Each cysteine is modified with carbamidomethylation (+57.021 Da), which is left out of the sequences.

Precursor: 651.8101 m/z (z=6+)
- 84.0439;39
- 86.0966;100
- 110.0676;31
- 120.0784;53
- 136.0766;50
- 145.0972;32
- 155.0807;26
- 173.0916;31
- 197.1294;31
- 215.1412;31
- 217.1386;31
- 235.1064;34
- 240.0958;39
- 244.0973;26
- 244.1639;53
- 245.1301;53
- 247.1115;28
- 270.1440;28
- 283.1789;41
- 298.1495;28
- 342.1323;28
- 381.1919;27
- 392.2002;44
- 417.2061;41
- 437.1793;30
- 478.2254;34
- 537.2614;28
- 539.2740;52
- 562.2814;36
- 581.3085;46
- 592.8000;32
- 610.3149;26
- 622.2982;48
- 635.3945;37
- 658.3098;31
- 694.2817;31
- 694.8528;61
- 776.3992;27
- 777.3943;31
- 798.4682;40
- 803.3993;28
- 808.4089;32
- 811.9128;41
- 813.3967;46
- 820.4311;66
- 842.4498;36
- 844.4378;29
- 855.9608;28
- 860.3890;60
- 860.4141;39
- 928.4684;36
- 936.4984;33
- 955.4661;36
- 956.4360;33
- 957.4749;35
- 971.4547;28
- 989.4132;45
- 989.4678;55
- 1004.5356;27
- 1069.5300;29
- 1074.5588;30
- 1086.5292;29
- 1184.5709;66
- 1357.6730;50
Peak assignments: 244.1639 (y2), 581.3085 (y5), 936.4984 (y8), 694.8528 (y12++), 776.3992 (y13++), 811.9128 (y14++), 803.3993 (y21+++), 173.0916 (b2), 1184.5709 (y10-H2O), 592.8000 (y10-H2O++), 155.0807 (b2-H2O), 145.0972 (a2), 342.1323 (int(PED)), 84.0439 (immonium E-H2O), 86.0966 (immonium L/I), 136.0766 (immonium Y)
Likeliest peptide: ATEEPEDVRSEAALDQEQITAAYSVEHNQLEAHPK
Est. probability: 60%
Precursor neutral mass: 3904.817 Da

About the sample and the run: Derived from Homo sapiens. Conditions of this sample: material: induced pluripotent stem cells; strain: 32R1-P32. The peptides result from digestion with trypsin. The data come from TripleTOF 5600.